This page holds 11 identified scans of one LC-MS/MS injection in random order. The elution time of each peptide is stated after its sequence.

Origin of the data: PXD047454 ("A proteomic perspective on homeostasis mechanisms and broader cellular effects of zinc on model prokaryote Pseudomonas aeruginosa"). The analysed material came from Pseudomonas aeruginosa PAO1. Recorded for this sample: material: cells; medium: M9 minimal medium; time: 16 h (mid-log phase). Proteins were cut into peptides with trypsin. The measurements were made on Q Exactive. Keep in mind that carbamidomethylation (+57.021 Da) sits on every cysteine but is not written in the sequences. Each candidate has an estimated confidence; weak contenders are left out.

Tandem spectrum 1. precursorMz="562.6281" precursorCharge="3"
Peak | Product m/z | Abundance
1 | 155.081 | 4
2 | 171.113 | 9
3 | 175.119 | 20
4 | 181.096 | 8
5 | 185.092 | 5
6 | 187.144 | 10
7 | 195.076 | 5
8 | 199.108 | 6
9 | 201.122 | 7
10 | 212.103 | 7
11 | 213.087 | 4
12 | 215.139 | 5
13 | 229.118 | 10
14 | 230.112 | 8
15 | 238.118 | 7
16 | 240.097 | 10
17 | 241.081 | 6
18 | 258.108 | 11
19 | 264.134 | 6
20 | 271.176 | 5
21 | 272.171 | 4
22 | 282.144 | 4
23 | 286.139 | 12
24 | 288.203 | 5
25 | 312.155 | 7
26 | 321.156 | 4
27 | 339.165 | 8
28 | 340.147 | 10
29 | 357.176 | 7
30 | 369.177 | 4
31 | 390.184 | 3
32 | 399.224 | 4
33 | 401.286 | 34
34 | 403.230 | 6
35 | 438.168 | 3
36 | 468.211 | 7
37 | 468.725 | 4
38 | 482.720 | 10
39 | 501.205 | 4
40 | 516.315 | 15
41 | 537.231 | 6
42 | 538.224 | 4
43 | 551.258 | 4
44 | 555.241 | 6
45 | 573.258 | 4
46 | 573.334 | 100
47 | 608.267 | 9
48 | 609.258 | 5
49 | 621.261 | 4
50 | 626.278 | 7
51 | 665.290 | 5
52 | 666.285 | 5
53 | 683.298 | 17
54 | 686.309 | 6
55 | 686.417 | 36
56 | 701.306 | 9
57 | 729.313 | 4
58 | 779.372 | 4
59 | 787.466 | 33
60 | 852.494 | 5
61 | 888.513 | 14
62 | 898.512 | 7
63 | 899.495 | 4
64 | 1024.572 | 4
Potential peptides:
1) QEVESAGPTTIGDLIR 99%
Peaks accounted for:
m/z 155.081: int. GP
m/z 171.113: int. IG
m/z 175.119: y1
m/z 181.096: int. PT-H2O
m/z 187.144: int. TI-CO
m/z 199.108: int. PT
m/z 201.122: int. EV-CO
m/z 215.139: int. TI
m/z 229.118: int. EV
m/z 230.112: a2
m/z 240.097: b2-H2O
m/z 241.081: b2-NH3
m/z 258.108: b2
m/z 271.176: y2-NH3
m/z 286.139: int. IGD
m/z 288.203: y2
m/z 339.165: b3-H2O
m/z 340.147: b3-NH3
m/z 357.176: b3
m/z 399.224: int. IGDL
m/z 401.286: y3
m/z 468.211: b4-H2O
m/z 516.315: y4
m/z 555.241: b5-H2O
m/z 573.334: y5
m/z 626.278: b6-H2O
m/z 683.298: b7-H2O
m/z 686.417: y6
m/z 701.306: b7
m/z 787.466: y7
m/z 888.513: y8
m/z 1024.572: y10-H2O
RT (min): 134.7

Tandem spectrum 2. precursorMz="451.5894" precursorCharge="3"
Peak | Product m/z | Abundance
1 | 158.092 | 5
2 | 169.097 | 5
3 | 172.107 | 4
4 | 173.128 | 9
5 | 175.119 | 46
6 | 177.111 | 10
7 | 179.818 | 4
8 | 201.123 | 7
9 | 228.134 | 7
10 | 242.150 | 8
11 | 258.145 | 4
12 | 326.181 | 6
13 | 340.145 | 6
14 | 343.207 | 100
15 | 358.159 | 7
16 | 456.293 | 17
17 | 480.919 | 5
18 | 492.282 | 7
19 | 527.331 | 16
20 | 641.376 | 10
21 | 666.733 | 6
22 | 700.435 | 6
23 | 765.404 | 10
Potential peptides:
1) AGLLEDLNALPAR 99%
Peaks accounted for:
m/z 158.092: y1-NH3
m/z 169.097: int. PA
m/z 172.107: y3²⁺
m/z 175.119: y1
m/z 228.134: int. LN
m/z 242.150: b3
m/z 326.181: y3-NH3
m/z 343.207: y3
m/z 358.159: int. LED
m/z 456.293: y4
m/z 527.331: y5
m/z 641.376: y6
RT (min): 150.3

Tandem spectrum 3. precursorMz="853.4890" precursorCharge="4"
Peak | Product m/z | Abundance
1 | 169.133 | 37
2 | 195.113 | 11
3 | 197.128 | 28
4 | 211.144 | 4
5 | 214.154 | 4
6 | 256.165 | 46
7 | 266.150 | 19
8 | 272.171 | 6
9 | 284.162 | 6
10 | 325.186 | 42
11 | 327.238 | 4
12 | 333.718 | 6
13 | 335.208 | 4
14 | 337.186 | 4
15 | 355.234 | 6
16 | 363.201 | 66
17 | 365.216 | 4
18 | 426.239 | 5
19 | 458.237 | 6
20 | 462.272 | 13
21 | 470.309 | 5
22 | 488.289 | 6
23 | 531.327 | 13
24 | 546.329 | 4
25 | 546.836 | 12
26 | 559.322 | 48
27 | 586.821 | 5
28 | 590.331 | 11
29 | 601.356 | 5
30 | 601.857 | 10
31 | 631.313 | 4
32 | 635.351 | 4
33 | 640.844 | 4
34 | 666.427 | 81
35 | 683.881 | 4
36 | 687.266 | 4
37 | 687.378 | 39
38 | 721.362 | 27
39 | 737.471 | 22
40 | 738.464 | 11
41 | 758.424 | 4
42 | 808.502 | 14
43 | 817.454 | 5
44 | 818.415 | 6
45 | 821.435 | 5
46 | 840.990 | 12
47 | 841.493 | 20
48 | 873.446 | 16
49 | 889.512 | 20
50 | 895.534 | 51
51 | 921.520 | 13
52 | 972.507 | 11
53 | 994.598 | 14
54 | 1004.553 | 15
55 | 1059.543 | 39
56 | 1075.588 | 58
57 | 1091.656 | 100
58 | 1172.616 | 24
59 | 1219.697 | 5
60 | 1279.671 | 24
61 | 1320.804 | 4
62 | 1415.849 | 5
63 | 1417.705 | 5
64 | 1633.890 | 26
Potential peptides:
1) AAIVPSQTHVAPPPPVAPPPAPVQPVSAAPVVVPR 99%
Peaks accounted for:
m/z 169.133: int. VP-CO
m/z 195.113: int. PP
m/z 197.128: int. VP
m/z 256.165: b3
m/z 266.150: int. APP
m/z 272.171: y2
m/z 284.162: int. VPS
m/z 325.186: int. PVQ
m/z 327.238: a4
m/z 333.718: y6²⁺
m/z 355.234: b4
m/z 363.201: int. APPP
m/z 365.216: int. VAPP
m/z 462.272: int. PPPVA
m/z 470.309: y4
m/z 488.289: int. PPPPV
m/z 546.329: y11²⁺
m/z 559.322: int. PPPPVA
m/z 586.821: b12²⁺
m/z 590.331: int. PPAPVQ
m/z 601.356: y12-H2O²⁺
m/z 601.857: y12-NH3²⁺
m/z 635.351: b13²⁺
m/z 666.427: y6
m/z 683.881: b14²⁺
m/z 737.471: y7
m/z 808.502: y8
m/z 817.454: b17²⁺
m/z 840.990: y17²⁺
m/z 841.493: y17²⁺ M+1
m/z 889.512: y18²⁺
m/z 895.534: y9
m/z 994.598: y10
m/z 1004.553: b10
m/z 1075.588: b11
m/z 1091.656: y11
m/z 1219.697: y12
m/z 1415.849: y14
m/z 1633.890: b17
Probable second peptide in the scan: FSDGEISVEINENVR (2+, m/z 854.41): y5 631.313, y7 873.446, y8 972.507, y9 1059.543
RT (min): 129.0

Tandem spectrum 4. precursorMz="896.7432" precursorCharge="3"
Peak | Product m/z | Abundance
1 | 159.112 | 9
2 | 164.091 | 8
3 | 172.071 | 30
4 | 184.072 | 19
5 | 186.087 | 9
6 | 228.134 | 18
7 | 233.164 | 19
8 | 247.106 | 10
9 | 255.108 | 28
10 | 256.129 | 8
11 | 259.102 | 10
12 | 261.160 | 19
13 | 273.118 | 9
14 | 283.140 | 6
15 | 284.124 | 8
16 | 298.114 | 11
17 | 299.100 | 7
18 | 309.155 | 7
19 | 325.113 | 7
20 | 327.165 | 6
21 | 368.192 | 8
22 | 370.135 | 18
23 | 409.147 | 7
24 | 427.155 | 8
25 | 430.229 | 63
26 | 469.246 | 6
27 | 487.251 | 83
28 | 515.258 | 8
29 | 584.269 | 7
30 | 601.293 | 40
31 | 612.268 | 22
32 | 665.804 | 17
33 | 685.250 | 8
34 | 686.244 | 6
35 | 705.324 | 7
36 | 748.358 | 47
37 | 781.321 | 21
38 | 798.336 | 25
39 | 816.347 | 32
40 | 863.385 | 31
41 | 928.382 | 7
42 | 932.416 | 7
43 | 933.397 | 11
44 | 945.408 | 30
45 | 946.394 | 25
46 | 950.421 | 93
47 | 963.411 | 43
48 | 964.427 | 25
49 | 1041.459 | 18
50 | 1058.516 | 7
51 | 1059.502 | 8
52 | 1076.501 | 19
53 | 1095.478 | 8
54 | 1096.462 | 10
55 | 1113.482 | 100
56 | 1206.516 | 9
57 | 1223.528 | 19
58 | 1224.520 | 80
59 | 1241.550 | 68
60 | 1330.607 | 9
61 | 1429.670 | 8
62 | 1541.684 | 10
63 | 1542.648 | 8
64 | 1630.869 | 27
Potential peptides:
1) NGSGAGGDSIFLANSVQYSDFNGPGEK 99%
Peaks accounted for:
m/z 172.071: b2
m/z 186.087: int. AN
m/z 228.134: int. VQ
m/z 233.164: int. IF-CO
m/z 255.108: int. ANS-H2O
m/z 259.102: b3
m/z 261.160: int. IF
m/z 273.118: int. ANS
m/z 284.124: int. PGE
m/z 298.114: b4-H2O
m/z 299.100: b4-NH3
m/z 370.135: b5-NH3
m/z 427.155: b6-NH3
m/z 430.229: y4
m/z 487.251: y5
m/z 584.269: y6-NH3
m/z 601.293: y6
m/z 612.268: y11-H2O²⁺
m/z 685.250: b9-H2O
m/z 705.324: y13-H2O²⁺
m/z 748.358: y7
m/z 798.336: b10-H2O
m/z 816.347: b10
m/z 863.385: y8
m/z 932.416: y9-H2O
m/z 933.397: y9-NH3
m/z 945.408: b11-H2O
m/z 946.394: b11-NH3
m/z 950.421: y9
m/z 963.411: b11
m/z 1076.501: b12
m/z 1095.478: y10-H2O
m/z 1096.462: y10-NH3
m/z 1113.482: y10
m/z 1223.528: y11-H2O
m/z 1224.520: y11-NH3
m/z 1241.550: y11
m/z 1330.607: b15-H2O
m/z 1429.670: b16-H2O
m/z 1541.684: y14
RT (min): 148.1

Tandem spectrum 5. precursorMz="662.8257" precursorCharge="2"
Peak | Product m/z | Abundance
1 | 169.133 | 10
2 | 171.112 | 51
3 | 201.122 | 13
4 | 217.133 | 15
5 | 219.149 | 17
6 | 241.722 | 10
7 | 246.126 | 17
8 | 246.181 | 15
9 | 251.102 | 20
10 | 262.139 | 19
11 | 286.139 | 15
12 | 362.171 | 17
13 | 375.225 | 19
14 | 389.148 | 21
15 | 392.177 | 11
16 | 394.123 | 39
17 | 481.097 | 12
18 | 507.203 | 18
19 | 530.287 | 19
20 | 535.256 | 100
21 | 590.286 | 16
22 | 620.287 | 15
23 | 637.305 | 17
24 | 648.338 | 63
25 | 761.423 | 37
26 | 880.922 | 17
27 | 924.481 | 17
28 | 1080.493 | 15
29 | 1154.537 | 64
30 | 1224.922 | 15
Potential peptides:
1) AVDDYLICLDK 99%
Peaks accounted for:
m/z 171.112: b2
m/z 262.139: y2
m/z 286.139: b3
m/z 375.225: y3
m/z 389.148: int. CLD
m/z 394.123: int. DDY
m/z 535.256: y4
m/z 648.338: y5
m/z 761.423: y6
m/z 924.481: y7
m/z 1154.537: y9
RT (min): 136.7

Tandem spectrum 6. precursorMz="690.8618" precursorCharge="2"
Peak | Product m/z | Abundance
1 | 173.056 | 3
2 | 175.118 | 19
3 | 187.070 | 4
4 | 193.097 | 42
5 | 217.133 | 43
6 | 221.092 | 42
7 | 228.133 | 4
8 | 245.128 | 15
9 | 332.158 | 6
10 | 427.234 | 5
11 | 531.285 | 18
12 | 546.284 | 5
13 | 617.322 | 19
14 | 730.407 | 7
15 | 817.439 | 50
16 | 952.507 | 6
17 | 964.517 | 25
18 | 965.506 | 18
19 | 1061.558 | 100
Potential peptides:
1) GYVPFSLAEIER 99%
Peaks accounted for:
m/z 175.118: y1
m/z 193.097: a2
m/z 217.133: int. PF-CO
m/z 221.092: b2
m/z 245.128: int. PF
m/z 332.158: int. PFS
m/z 531.285: y9²⁺
m/z 546.284: y4
m/z 617.322: y5
m/z 730.407: y6
m/z 817.439: y7
m/z 964.517: y8
m/z 1061.558: y9
RT (min): 160.5

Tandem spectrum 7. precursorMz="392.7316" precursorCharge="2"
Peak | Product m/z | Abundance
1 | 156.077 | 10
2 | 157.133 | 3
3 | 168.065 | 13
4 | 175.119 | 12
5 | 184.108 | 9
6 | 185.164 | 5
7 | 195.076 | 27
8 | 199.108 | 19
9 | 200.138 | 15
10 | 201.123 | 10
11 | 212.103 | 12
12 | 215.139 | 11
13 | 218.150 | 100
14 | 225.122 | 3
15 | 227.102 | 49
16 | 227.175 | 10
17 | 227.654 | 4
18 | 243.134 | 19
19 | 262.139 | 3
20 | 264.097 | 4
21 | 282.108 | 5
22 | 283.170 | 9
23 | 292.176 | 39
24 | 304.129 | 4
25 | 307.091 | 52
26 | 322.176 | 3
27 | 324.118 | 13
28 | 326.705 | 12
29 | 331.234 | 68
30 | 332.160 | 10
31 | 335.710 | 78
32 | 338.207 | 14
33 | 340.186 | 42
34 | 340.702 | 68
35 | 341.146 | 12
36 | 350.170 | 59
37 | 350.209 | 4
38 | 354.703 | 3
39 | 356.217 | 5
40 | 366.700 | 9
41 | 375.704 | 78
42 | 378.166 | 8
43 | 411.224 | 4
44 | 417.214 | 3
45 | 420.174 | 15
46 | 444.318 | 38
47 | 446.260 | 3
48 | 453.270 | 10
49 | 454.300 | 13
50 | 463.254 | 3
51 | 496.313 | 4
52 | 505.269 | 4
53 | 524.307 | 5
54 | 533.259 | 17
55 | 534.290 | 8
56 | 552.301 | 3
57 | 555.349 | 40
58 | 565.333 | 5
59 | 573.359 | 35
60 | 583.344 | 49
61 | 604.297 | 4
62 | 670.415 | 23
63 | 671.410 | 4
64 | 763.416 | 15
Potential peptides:
1) NPEILAK 99%
Peaks accounted for:
m/z 184.108: a2
m/z 195.076: b2-NH3
m/z 200.138: y2-H2O
m/z 201.123: y2-NH3
m/z 212.103: b2
m/z 218.150: y2
m/z 322.176: int. PEI-H2O
m/z 324.118: b3-NH3
m/z 326.705: y6-H2O²⁺
m/z 331.234: y3
m/z 335.710: y6²⁺
m/z 338.207: int. EIL-H2O
m/z 340.186: int. PEI
m/z 341.146: b3
m/z 356.217: int. EIL
m/z 444.318: y4
m/z 453.270: int. PEIL
m/z 524.307: int. PEILA
m/z 555.349: y5-H2O
m/z 573.359: y5
m/z 670.415: y6
RT (min): 40.6

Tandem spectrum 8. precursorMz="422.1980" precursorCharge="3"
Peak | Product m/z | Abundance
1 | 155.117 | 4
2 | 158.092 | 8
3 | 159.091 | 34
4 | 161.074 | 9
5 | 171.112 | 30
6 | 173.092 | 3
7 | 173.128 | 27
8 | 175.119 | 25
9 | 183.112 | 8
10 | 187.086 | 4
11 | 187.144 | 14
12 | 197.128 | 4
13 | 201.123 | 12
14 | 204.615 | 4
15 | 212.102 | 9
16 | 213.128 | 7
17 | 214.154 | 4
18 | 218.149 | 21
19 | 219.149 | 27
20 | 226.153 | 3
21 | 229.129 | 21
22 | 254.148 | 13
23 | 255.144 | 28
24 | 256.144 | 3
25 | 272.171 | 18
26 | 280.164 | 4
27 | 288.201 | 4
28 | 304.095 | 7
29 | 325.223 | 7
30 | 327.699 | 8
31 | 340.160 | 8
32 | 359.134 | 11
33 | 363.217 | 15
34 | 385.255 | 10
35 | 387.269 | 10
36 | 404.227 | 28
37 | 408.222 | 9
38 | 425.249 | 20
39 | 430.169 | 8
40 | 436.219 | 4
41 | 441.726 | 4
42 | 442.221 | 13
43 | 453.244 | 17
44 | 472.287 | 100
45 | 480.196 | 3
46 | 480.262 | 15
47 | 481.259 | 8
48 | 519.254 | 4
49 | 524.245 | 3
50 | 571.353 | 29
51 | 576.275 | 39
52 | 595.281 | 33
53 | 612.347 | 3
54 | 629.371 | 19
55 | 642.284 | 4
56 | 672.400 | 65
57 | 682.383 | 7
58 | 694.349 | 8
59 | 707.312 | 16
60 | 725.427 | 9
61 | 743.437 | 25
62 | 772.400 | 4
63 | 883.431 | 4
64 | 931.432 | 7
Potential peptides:
1) SNDEEFASPLR 98%
Peaks accounted for:
m/z 158.092: y1-NH3
m/z 175.119: y1
m/z 288.201: y2
m/z 385.255: y3
m/z 472.287: y4
RT (min): 73.3

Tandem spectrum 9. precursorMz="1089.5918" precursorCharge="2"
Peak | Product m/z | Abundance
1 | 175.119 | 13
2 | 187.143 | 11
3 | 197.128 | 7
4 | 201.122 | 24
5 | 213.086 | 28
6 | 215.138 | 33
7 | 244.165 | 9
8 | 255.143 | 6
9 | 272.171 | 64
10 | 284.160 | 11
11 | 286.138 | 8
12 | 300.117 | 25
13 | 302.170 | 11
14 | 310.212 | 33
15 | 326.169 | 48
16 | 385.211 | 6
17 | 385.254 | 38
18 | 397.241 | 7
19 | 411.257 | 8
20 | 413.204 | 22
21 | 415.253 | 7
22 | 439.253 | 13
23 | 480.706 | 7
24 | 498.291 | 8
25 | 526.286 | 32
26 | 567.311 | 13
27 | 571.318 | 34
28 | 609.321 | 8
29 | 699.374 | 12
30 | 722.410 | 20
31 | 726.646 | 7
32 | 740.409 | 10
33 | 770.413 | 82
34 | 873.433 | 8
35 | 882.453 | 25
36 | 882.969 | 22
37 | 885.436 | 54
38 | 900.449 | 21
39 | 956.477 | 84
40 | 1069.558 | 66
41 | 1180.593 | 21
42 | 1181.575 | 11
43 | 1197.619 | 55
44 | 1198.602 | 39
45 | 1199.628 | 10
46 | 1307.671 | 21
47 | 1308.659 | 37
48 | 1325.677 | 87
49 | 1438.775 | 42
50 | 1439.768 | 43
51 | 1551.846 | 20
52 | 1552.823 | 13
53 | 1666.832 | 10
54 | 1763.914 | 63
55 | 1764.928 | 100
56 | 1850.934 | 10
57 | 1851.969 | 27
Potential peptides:
1) LTISPDLLQQLADAQGELPR 99%
Peaks accounted for:
m/z 175.119: y1
m/z 187.143: a2
m/z 197.128: b2-H2O
m/z 201.122: int. IS
m/z 213.086: int. PD
m/z 215.138: b2
m/z 255.143: y2-NH3
m/z 272.171: y2
m/z 284.160: int. TIS-H2O
m/z 300.117: int. SPD
m/z 302.170: int. TIS
m/z 310.212: b3-H2O
m/z 326.169: int. PDL
m/z 385.254: y3
m/z 397.241: b4-H2O
m/z 413.204: int. ISPD
m/z 415.253: b4
m/z 439.253: int. PDLL
m/z 567.311: int. PDLLQ
m/z 571.318: y5
m/z 609.321: b6-H2O
m/z 699.374: y6
m/z 722.410: b7-H2O
m/z 740.409: b7
m/z 770.413: y7
m/z 882.453: y16²⁺
m/z 885.436: y8
m/z 956.477: y9
m/z 1069.558: y10
m/z 1180.593: y11-NH3
m/z 1197.619: y11
m/z 1307.671: y12-H2O
m/z 1308.659: y12-NH3
m/z 1325.677: y12
m/z 1438.775: y13
m/z 1439.768: y13 M+1
m/z 1551.846: y14
m/z 1763.914: y16
m/z 1764.928: y16 M+1
m/z 1850.934: y17
RT (min): 190.9

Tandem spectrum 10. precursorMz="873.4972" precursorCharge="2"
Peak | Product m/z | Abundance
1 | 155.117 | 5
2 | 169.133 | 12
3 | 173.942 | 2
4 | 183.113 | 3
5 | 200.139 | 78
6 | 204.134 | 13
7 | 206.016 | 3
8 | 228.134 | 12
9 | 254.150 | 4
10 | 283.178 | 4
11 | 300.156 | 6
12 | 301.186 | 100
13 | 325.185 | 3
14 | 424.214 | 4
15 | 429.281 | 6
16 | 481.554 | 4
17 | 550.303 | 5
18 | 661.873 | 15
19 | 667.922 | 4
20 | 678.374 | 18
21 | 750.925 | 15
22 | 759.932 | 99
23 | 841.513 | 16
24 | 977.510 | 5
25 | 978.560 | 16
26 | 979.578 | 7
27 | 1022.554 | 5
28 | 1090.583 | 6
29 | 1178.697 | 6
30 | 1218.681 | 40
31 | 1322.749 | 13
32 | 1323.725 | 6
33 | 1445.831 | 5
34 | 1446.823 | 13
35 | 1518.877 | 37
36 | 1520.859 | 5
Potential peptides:
1) NIPVGSTVHGIELKPGK 99%
Peaks accounted for:
m/z 200.139: a2
m/z 204.134: y2
m/z 228.134: b2
m/z 254.150: int. PVG
m/z 283.178: y3-H2O
m/z 300.156: int. GIE
m/z 301.186: y3
m/z 325.185: b3
m/z 429.281: y4
m/z 550.303: b6-H2O
m/z 661.873: y13²⁺
m/z 750.925: y15-H2O²⁺
m/z 759.932: y15²⁺
m/z 841.513: y8
m/z 978.560: y9
m/z 1178.697: y11
m/z 1322.749: y13
m/z 1445.831: b14
m/z 1518.877: y15
RT (min): 89.4

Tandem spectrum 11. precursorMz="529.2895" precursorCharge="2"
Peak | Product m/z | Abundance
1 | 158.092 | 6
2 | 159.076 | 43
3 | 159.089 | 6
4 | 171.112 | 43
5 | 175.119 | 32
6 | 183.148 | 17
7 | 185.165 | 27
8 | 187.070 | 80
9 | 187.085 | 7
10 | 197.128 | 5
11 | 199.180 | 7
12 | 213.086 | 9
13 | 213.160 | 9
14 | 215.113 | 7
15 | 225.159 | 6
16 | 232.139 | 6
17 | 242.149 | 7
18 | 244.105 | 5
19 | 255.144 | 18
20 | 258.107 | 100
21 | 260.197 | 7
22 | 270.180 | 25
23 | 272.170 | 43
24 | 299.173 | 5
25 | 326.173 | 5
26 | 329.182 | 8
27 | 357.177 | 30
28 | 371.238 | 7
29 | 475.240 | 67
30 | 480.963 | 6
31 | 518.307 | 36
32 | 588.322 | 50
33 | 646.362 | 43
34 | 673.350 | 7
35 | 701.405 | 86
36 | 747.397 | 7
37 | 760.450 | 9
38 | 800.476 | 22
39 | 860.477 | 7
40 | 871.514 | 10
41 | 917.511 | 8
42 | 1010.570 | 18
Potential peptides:
1) DAAVLLGWGR 90%
Peaks accounted for:
m/z 158.092: y1-NH3
m/z 159.076: a2
m/z 159.089: W immonium
m/z 175.119: y1
m/z 185.165: int. VL-CO
m/z 187.070: b2
m/z 213.160: int. VL
m/z 215.113: y2-NH3
m/z 232.139: y2
m/z 242.149: int. AAV
m/z 244.105: int. GW
m/z 258.107: b3
m/z 329.182: a4
m/z 357.177: b4
m/z 475.240: y4
m/z 588.322: y5
m/z 701.405: y6
m/z 800.476: y7
m/z 871.514: y8
Probable second peptide in the scan: VAVIGTGASAIQFVPR (3+, m/z 529.31): b2 171.112, b3 270.180, y2 272.170, y3 371.238, y4 518.307, y5 646.362, y8 917.511
RT (min): 142.8